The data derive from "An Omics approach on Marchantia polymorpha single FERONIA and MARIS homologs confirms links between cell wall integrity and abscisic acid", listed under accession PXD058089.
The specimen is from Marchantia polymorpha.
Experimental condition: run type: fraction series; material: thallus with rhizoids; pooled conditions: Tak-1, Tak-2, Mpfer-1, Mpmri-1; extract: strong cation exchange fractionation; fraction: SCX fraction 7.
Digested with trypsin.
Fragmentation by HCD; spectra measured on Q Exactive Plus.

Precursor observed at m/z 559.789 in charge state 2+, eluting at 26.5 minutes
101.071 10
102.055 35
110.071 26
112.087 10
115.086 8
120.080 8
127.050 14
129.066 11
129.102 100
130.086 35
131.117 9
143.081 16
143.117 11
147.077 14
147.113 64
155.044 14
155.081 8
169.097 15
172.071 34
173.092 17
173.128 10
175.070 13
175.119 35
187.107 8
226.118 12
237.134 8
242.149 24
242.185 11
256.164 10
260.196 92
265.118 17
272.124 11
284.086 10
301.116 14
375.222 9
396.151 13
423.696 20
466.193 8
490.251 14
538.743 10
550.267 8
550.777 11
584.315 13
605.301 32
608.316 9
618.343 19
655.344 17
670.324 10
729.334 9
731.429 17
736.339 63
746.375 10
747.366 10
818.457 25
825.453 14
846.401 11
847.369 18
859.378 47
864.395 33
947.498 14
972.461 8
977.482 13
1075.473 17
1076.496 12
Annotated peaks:
immonium E: 102.055
y1-H2O: 129.102
y1-NH3: 130.086
y1: 147.113
b2-NH3: 155.044
b2: 172.071
y2-H2O: 242.185
y2: 260.196
b3-NH3: 284.086
b3: 301.116
y3: 375.222
y4: 490.251
prec-H2O++: 550.777
y5: 618.343
y6: 731.429
y7: 818.457
b8: 859.378
y8: 947.498
b9: 972.461
Assignment: GNESLKDDLK, firm, 99%
Matched intensity: 46% | Cleavages seen: 8 of 9 | Neutral mass: 1117.563 Da | Order not shown by the fragments: G1-N2